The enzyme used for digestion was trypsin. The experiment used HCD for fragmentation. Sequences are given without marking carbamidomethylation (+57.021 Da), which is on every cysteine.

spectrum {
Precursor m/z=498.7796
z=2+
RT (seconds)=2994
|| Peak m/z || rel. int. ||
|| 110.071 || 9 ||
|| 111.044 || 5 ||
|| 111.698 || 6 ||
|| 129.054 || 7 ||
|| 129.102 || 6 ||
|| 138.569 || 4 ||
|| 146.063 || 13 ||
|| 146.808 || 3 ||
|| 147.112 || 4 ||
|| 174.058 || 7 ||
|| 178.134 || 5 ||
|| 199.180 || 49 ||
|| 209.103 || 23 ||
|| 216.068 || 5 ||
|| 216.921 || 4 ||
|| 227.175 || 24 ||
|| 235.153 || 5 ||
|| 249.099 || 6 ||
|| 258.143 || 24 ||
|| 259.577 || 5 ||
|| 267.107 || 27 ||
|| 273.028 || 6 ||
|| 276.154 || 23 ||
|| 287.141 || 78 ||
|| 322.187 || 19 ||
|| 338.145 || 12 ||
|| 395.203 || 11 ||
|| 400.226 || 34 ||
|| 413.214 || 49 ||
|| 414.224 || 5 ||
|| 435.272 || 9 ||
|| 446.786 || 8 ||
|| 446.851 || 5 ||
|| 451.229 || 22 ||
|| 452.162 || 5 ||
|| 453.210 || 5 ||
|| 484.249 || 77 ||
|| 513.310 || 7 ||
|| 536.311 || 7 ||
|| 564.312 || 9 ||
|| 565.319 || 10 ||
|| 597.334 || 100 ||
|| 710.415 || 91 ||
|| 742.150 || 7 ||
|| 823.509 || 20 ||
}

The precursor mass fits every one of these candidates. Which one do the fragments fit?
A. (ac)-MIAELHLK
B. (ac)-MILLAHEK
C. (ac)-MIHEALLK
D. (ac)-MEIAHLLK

(ac)-MILLAHEK, listed as B. In terms of matched b and y ions, the counts are 5 for A, 11 for B, 5 for C and 3 for D.

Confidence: high
Ion assignments: 110.071 (imm. H); 129.102 (y1-H2O+); 146.063 (a1+); 147.112 (y1+); 174.058 (b1+); 199.180 (IL-CO internal); 209.103 (AH internal); 227.175 (IL internal); 249.099 (HE-H2O internal); 258.143 (y2-H2O+); 267.107 (HE internal); 276.154 (y2+); 287.141 (b2+); 322.187 (LAH internal); 338.145 (AHE internal); 395.203 (y3-H2O+); 400.226 (b3+); 413.214 (y3+); 435.272 (LLAH internal); 451.229 (LAHE internal); 484.249 (y4+); 513.310 (b4+); 597.334 (y5+); 710.415 (y6+); 823.509 (y7+)